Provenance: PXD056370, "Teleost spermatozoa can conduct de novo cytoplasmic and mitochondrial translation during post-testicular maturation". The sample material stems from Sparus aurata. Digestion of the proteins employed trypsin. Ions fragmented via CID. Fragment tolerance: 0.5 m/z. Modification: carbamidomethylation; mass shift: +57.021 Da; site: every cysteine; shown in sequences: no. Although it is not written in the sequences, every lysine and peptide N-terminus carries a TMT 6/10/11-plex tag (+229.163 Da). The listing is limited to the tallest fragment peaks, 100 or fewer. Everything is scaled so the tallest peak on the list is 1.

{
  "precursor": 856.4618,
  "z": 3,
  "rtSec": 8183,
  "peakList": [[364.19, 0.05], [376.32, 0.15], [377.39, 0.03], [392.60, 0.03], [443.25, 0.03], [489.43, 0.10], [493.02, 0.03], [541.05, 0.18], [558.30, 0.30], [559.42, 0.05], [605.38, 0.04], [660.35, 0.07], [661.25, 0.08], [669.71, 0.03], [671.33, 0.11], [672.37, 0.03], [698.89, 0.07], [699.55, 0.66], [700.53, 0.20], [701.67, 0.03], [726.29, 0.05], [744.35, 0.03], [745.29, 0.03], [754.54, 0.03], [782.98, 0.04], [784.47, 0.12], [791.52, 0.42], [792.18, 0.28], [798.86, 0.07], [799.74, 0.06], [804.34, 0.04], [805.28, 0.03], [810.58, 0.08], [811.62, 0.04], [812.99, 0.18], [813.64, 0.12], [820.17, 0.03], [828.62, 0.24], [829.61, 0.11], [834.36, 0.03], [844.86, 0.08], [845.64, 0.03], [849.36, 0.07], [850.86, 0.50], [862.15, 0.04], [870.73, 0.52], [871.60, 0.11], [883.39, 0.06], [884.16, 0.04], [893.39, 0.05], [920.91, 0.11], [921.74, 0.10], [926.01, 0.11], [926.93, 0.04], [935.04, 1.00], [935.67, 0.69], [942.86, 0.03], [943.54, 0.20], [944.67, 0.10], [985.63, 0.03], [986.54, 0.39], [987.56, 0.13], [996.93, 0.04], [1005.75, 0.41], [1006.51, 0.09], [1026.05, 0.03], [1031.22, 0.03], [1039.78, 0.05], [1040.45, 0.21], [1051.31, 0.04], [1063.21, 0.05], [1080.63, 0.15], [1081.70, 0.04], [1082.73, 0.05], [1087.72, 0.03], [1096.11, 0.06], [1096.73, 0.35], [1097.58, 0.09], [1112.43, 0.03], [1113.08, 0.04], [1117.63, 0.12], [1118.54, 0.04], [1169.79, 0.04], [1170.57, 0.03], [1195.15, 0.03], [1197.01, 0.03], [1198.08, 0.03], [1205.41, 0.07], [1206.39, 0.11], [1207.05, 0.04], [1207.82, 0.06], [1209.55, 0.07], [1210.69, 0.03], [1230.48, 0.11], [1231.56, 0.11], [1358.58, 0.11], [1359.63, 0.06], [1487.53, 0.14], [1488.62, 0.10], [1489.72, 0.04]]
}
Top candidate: NVDLLSDMLQEHDEPILK
Est. probability: 99%
Molecular formula: C107[13C]8H189N25[15N]2O36S; Calculated mass: 2566.3718 Da; Matched intensity: 63%; Bond coverage: 12 of 17; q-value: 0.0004; Source protein: Nucleosome assembly protein 1-like 1 (NAP1L1, A0A671YLG1); Neutral mass: 2566.364 Da; Order taken from the database: N1-V2, S6-D7, L9-Q10, P15-I16
Peak annotations:
376.32 y1
377.39 y1 iso1
443.25 b2
489.43 y2
541.05 y7++
558.30 b3
559.42 b3 iso1
605.38 y8++
699.55 y4
700.53 y4 iso1
744.35 b11++
784.47 b5
791.52 y11++
810.58 y5-H2O
811.62 y5-H2O iso1
812.99 b12++
828.62 y5
829.61 y5 iso1
850.86 parent-H2O+++
870.73 b13++
926.01 b14-H2O++
935.04 b14++
943.54 y6
944.67 y6 iso1
986.54 b7
987.56 b7 iso1
1005.75 y15++
1040.45 b16++
1063.21 y16++
1080.63 y7
1081.70 y7 iso1
1096.73 b17++
1117.63 b8
1118.54 b8 iso1
1358.58 b10
1359.63 b10 iso1